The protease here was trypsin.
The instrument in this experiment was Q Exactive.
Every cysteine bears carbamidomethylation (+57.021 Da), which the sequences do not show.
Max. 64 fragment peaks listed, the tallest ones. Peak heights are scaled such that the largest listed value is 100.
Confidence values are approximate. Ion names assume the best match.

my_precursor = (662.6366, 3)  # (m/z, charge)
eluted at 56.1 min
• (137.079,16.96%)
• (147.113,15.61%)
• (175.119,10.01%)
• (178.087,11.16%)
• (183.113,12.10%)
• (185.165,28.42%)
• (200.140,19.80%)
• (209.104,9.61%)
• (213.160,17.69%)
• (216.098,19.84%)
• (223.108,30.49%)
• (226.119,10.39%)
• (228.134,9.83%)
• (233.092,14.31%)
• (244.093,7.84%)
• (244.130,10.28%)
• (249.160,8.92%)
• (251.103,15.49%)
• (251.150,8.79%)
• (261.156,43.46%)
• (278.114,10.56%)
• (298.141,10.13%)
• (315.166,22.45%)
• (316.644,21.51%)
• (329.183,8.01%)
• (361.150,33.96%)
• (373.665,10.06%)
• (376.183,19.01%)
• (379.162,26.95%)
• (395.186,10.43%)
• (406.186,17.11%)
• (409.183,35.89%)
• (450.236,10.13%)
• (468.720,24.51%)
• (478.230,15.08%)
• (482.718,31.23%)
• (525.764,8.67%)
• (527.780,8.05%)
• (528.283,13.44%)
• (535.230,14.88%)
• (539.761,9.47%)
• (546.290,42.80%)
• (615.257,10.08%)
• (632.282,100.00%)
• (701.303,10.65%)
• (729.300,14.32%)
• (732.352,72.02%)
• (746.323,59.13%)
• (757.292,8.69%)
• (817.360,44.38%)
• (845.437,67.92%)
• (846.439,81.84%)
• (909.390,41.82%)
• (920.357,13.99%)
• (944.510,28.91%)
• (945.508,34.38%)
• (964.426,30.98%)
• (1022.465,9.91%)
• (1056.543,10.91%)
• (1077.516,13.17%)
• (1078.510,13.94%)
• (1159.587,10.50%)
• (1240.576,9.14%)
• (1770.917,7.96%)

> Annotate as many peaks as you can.
ion	m/z
y1	175.12
a3	244.13
PEA internal	298.14
y5++	316.64
b7++	373.67
y3	406.19
b8++	409.18
b9++	482.72
y4	535.23
y5-NH3	615.26
y5	632.28
b7-NH3	729.30
b7	746.32
b8	817.36
y7	909.39
b9	964.43
y8	1022.47
b10	1077.52
b10 isotope	1078.51
b11	1240.58

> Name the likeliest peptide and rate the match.
N(deam)GVEHAHAFIYNPEACR
How sure: very likely

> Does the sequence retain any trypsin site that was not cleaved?
None present.

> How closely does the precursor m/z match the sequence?
We calculate m/z 662.6356, so the error is +1.5 ppm.